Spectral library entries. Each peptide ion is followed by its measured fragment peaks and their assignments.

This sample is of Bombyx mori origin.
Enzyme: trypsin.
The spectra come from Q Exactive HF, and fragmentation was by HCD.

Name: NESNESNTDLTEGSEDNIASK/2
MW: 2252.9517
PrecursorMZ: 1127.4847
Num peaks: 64
125.279 8
125.335 7
126.055 52
127.039 13
129.102 13 y1-H2O
138.055 82
144.066 29
145.050 9
147.113 13 y1
163.060 11
168.066 30
175.119 12
184.073 6
186.076 49
202.083 8
204.087 100
216.098 13 a2
226.083 8 b2-H2O
226.119 10
234.145 23 y2
244.093 29 b2
244.129 7
305.183 34 y3
313.115 11 b3-H2O
331.125 15 b3
366.140 8
418.267 7 y4
427.158 6 b4-H2O
482.309 9
532.310 13 y5
574.212 17 b5
647.337 12 y6
650.400 8
659.252 8
677.264 7
776.380 9 y7
863.413 10 y8
920.433 44 y9
991.360 7 b9
1005.944 8 y19++
1022.491 28
1026.002 49
1049.477 27 y10
1074.520 26
1075.539 9
1080.536 23
1104.445 8 b10
1118.006 6
1118.485 24 precursor-H2O++
1149.627 20
1150.515 43 y11
1263.611 19 y12
1334.531 6 b12
1352.711 11
1374.740 34
1378.635 23 y13
1479.686 16 y14
1486.226 9
1577.825 17
1587.764 13
1588.262 48
1593.729 13 y15
1680.760 19 y16
2050.995 15
Reliability: firm

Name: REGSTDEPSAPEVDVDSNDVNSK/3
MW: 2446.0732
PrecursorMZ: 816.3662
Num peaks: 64
120.081 16
126.055 33
127.039 8
127.087 9
129.103 20 y1-H2O
130.087 7 y1-NH3
136.076 18
138.055 65
144.066 20
147.113 12 y1
167.082 14
168.066 24
175.119 8
186.077 36
199.108 17 internal-EP-CO
204.087 48
223.108 9
227.103 39 internal-EP
234.146 13 y2
238.119 7
326.172 11 internal-PEV
348.189 16 y3
441.199 24 internal-PEVD
447.257 7 y4
471.202 8 b9-H2O++
506.721 15 b10-H2O++
562.285 8 y5
628.774 8 b12++
646.282 22 b6
676.329 7 y6
678.310 10 b13++
709.328 55 y13++
734.334 17
735.823 12 b14++
763.360 19 y7
768.365 10
775.323 53 b7
777.025 7
782.700 54
785.359 10 b15++
810.697 7 precursor-NH3+++
812.104 8
812.349 11
833.403 11
836.888 10 y16++
878.388 46 y8
893.899 14
941.398 15 b9-H2O
959.410 20 b9
977.459 23 y9
996.458 8
1002.451 34 a10
1012.434 7 b10-H2O
1030.447 100 b10
1052.967 11 y20++
1074.472 7 y10-H2O
1092.483 40 y10
1174.517 7 y11-NH3
1191.552 18 y11
1198.525 7
1256.541 13 b12
1320.594 7 y12
1417.648 27 y13
1691.875 15
Reliability: firm

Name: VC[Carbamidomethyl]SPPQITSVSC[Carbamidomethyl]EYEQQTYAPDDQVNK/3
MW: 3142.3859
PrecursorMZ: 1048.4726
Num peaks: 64
126.055 9
129.103 12 y1-H2O
130.087 5 y1-NH3
136.076 25 Imm-Y
138.055 17
147.113 9 y1
168.066 6
169.098 5 internal-AP
185.093 6 internal-SP
186.077 7
204.087 17
212.104 5
226.119 8 internal-PQ
240.099 8
248.071 4 internal-C[Carbamidomethyl]S
256.130 13
260.107 9 b2
261.157 19 y2
282.109 5
293.114 4 internal-EY
323.172 12 internal-PPQ
328.115 5 internal-PDD
347.140 9 b3
360.225 8 y3
377.114 7 internal-SC[Carbamidomethyl]E
410.205 4 internal-SPPQ
436.257 11 internal-PPQI
456.174 12 internal-PDDQ
488.284 8 y4
523.289 4
537.305 8 internal-PPQIT
555.243 10 internal-PDDQV
603.312 9 y5
669.301 11 b6
723.407 5
782.389 20 b7
798.372 6 y7-NH3
815.392 100 y7
883.437 12 b8
886.430 61 y8
970.471 5 b9
998.442 6
1038.440 9
1043.138 11
1052.524 8
1069.540 21 b10
1070.543 21 b10 M+1
1120.992 5
1121.491 10
1150.542 22 y10
1151.544 24 y10 M+1
1166.016 6
1182.516 6
1229.092 13
1261.576 4 y11-NH3
1262.572 6 y11-NH3 M+1
1278.605 6 y11
1279.606 7 y11 M+1
1390.640 5
1391.630 7
1400.143 8
1407.661 4
1443.652 6
1536.703 4
Reliability: firm

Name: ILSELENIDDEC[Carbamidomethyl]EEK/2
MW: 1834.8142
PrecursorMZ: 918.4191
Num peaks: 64
120.081 17
126.055 24
129.102 43 y1-H2O
130.086 12 y1-NH3
136.076 38
138.055 35
143.118 45
144.066 9
147.113 23 y1
168.066 13
171.077 9
175.119 25
186.076 11
189.087 11 internal-SE-CO
199.072 8 internal-SE-H2O
199.181 84 a2
201.124 13 internal-LS
204.087 30
215.140 13 internal-EL-CO
217.083 32 internal-SE
227.176 59 b2
243.134 17 internal-EL
244.093 8 internal-EN
258.145 12 y2-H2O
272.159 14
276.156 14 y2
296.197 10 b3-H2O
300.156 13
312.156 18 internal-LSE-H2O
314.208 18 b3
330.167 33 internal-LSE
425.241 20 b4-H2O
429.199 14
443.251 29 b4
459.209 9 internal-SELE
528.342 9 a5
556.336 13 b5
565.230 29 y4
572.297 10
685.380 11 b6
694.273 28 y5
799.423 10 b7
805.330 19 y13++
809.300 30 y6
893.448 12
909.416 22 precursor-H2O++
909.910 30 precursor-NH3++
910.400 17
910.972 14
912.517 11
924.327 100 y7
1037.409 38 y8
1074.550 10
1150.553 8
1151.451 69 y9
1207.574 28
1262.481 15 y10-H2O
1280.498 69 y10
1336.611 9
1393.582 37 y11
1407.650 10
1522.625 13 y12
1536.700 12
1609.655 43 y13
Reliability: firm